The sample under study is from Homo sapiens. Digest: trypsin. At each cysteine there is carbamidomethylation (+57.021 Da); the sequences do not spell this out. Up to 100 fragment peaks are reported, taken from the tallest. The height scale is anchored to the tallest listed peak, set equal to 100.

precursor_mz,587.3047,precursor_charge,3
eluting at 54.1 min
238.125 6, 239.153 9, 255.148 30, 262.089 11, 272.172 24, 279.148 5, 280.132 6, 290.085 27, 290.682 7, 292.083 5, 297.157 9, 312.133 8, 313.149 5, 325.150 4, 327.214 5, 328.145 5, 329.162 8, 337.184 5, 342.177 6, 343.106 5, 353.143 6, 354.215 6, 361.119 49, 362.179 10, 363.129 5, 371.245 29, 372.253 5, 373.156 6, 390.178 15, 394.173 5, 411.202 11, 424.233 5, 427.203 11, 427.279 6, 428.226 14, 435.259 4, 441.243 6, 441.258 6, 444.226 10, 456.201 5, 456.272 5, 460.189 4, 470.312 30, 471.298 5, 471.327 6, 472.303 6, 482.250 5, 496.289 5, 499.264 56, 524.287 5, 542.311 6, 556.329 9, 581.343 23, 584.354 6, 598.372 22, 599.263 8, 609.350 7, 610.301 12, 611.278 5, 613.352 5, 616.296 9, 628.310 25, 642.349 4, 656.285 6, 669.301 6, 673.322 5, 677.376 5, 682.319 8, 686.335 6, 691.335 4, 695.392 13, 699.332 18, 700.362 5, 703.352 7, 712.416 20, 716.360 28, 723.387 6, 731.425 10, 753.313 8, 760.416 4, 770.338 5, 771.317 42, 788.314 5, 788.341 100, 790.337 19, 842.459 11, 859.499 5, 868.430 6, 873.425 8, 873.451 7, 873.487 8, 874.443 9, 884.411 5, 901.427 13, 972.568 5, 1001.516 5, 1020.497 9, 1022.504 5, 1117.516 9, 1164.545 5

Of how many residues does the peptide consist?
Length: 15 residues.

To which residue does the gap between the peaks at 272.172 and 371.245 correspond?
The peaks are 99.073 apart, matching valine (V) with residue mass 99.068.

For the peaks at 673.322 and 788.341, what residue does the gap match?
A gap of 115.019 fits aspartate (D), residue mass 115.027.

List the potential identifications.
#1 CEAVRGDIFNQVVPR	high, 99%

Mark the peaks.
255.148 [y(2)-17] | 262.089 [a(2)] | 272.172 [y(2)] | 290.085 [b(2)] | 327.214 [int. AVR] | 329.162 [int. RGD] | 343.106 [b(3)-18] | 354.215 [y(3)-17] | 361.119 [b(3)] | 371.245 [y(3)] | 390.178 [int. FNQ] | 428.226 [int. VRGD] | 460.189 [b(4)] | 470.312 [y(4)] | 581.343 [y(5)-17] | 598.372 [y(5)] | 599.263 [b(5)-17] | 616.296 [b(5)] | 642.349 [y(11)-17^2] | 656.285 [b(6)-17] | 673.322 [b(6)] | 686.335 [b(12)-18^2] | 695.392 [y(6)-17] | 712.416 [y(6)] | 770.338 [b(7)-18] | 771.317 [b(7)-17] | 788.341 [b(7)] | 842.459 [y(7)-17] | 884.411 [b(8)-17] | 901.427 [b(8)] | 972.568 [y(8)]

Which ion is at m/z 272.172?
For m/z 272.172, the assignment is y(2): the last 2 residues (PR), charge 1+.